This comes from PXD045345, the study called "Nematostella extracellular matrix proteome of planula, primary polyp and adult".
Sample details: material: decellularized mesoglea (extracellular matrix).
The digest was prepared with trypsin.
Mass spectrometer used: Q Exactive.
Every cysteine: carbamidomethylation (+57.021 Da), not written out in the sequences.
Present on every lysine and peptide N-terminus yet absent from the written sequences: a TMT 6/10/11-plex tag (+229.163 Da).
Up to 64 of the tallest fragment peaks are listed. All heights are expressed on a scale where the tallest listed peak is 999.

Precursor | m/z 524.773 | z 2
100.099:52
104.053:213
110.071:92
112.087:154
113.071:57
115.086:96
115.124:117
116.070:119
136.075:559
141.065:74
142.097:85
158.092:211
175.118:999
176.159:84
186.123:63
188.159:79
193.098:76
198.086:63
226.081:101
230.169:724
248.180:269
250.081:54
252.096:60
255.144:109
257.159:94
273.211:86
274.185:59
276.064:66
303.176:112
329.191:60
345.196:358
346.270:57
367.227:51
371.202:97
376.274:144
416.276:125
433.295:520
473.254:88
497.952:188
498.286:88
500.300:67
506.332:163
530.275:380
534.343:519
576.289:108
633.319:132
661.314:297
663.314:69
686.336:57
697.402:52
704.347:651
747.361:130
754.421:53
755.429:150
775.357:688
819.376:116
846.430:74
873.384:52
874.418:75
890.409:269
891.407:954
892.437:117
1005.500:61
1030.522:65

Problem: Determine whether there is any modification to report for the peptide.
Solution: The answer is no.

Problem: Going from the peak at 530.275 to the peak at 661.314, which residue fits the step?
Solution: Peak-to-peak difference 131.039; matches methionine (M), residue mass 131.040.

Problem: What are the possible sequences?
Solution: DQGMNVR (99%)

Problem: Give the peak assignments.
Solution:
175.118: y(1)
230.169: whole tag
775.357: b(5)
704.347: y(6)
530.275: b(3)
345.196: b(1)
661.314: b(4)
104.053: immonium M
158.092: y(1)-NH3
112.087: immonium R-NH3
633.319: a(4)
747.361: a(5)
576.289: y(5)
371.202: y(3)-NH3
257.159: y(2)-NH3
473.254: b(2)
874.418: b(6)
846.430: a(6)
274.185: y(2)

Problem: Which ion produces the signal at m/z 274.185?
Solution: m/z 274.185 is due to y(2), that is, the last 2 residues (VR), charge 1+.